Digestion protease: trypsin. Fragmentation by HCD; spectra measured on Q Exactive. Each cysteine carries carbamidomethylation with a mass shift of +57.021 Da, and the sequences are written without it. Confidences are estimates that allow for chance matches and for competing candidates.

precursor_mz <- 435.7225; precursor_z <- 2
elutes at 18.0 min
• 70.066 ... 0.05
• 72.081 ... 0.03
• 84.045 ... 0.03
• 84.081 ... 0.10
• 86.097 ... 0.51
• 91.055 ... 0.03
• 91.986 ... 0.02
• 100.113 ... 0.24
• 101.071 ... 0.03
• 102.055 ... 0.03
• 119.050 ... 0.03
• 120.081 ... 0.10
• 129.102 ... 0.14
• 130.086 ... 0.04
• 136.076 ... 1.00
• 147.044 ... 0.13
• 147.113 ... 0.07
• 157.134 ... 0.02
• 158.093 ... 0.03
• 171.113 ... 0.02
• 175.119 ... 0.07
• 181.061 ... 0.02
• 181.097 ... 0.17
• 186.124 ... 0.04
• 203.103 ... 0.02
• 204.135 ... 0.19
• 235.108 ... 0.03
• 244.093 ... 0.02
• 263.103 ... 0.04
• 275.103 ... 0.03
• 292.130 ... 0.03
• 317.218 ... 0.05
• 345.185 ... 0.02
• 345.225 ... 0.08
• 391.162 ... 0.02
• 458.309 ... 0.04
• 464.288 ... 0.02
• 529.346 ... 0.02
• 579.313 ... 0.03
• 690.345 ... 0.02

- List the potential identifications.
  YQDFLGK [99%]

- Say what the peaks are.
  y1 = 147.11, y2 = 204.14, y3 = 317.22, y4 = 464.29, y5 = 579.31, b2 = 292.13, y1-H2O = 129.10, y1-NH3 = 130.09, y2-H2O = 186.12, y6-NH3 = 690.35, y6-H2O^2 = 345.19, b2-NH3 = 275.10, int. LG = 171.11, int. DF-CO = 235.11, int. QD = 244.09, int. DF = 263.10, int. QDF = 391.16, immonium Q-NH3 = 84.05, immonium K-NH3 = 84.08, immonium L/I = 86.10, immonium Q = 101.07, immonium F = 120.08, immonium Y = 136.08

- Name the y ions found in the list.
  y1, y2, y3, y4 and y5.